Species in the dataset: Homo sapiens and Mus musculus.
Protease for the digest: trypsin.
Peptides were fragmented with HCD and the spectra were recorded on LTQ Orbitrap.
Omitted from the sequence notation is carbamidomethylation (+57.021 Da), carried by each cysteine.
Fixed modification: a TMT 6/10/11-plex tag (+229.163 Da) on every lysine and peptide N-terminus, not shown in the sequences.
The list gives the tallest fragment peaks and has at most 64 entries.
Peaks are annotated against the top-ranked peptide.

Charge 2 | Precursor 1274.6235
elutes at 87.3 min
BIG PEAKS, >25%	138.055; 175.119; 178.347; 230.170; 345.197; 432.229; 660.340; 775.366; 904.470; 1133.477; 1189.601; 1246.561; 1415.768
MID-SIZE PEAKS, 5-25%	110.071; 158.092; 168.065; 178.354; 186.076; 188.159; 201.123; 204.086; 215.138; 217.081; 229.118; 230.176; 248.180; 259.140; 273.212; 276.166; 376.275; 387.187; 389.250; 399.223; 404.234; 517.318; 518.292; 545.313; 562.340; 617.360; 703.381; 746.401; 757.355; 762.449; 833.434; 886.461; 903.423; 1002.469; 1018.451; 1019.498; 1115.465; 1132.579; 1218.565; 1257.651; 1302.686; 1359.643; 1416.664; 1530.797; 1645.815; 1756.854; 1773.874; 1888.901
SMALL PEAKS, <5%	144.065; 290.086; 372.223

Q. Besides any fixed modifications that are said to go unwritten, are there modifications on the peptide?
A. The answer is no.

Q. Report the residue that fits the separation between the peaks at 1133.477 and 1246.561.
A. The interval measures 113.084 and matches leucine or isoleucine (L/I), residue mass 113.084.

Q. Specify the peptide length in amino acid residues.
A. Its length is 21 residues.

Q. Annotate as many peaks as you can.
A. y1 = 175.119 | y2 = 276.166 | y3 = 389.250 | y4 = 518.292 | y5 = 617.360 | y6 = 746.401 | y7 = 833.434 | y8 = 904.470 | y9 = 1019.498 | y10 = 1132.579 | y11 = 1189.601 | y12 = 1302.686 | y13 = 1415.768 | y14 = 1530.797 | y15 = 1645.815 | y16 = 1773.874 | y17 = 1888.901 | y18++ = 1002.469 | b1 = 345.197 | b2 = 432.229 | b3 = 545.313 | b4 = 660.340 | b5 = 775.366 | b6 = 903.423 | b7 = 1018.451 | b8 = 1133.477 | b9 = 1246.561 | b10 = 1359.643 | b11 = 1416.664 | y1-NH3 = 158.092 | y2-NH3 = 259.140 | y3-NH3 = 372.223 | y8-H2O = 886.461 | y16-NH3 = 1756.854 | b5-H2O = 757.355 | b8-H2O = 1115.465 | a2 = 404.234 | a3 = 517.318 | a9 = 1218.565 | int. SL = 201.123 | int. LT = 215.138 | int. SE = 217.081 | int. LD = 229.118 | int. LDAS = 387.187 | int. DLLG = 399.223 | intact tag = 230.170

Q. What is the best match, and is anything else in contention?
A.
- DSLDDQDDLLGLDASEVELTR 99%

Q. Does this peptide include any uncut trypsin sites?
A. None present.

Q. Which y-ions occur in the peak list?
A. y1, y2, y3, y4, y5, y6, y7, y8, y9, y10, y11, y12, y13, y14, y15, y16, y17 and y18.